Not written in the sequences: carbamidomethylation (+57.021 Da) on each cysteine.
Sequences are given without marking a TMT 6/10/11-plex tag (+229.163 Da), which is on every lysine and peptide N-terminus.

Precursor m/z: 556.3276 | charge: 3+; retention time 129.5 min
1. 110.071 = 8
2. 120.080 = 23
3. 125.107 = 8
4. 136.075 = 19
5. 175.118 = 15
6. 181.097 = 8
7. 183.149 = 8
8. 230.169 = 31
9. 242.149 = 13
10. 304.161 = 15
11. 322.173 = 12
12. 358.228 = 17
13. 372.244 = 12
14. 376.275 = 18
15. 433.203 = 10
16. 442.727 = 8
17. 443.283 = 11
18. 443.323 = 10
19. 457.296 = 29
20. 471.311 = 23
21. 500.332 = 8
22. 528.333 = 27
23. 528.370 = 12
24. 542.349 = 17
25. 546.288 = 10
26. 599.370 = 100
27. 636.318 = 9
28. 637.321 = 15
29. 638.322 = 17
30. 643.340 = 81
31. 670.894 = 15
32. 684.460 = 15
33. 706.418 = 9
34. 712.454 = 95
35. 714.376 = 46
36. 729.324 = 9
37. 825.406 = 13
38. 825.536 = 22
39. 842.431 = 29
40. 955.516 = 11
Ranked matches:
#1 QLAGILQAPLEER: high
Monoisotopic mass: 1665.9617 Da; Matched intensity: 67%; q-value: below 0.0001; Protein match: Vacuolar protein-sorting-associated protein 36 (VPS36, A0ABI7Y0K7); Protein's organism: Felis catus
Peak identities: 599.370 b4, 712.454 b5, 643.340 y5, 714.376 y6, 230.169 intact tag, 842.431 y7, 471.311 b2, 825.536 b6, 358.228 b1, 542.349 b3, 684.460 a5, 175.118 y1, 304.161 y2, 825.406 y7-NH3, 242.149 int(LQ), 322.173 y5^2, 955.516 y8, 546.288 y4, 433.203 y3

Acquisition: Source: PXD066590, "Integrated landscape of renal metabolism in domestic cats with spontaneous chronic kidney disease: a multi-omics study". Taxon: Felis catus. Proteolysis was carried out with trypsin. The spectra were recorded on Orbitrap Fusion Lumos.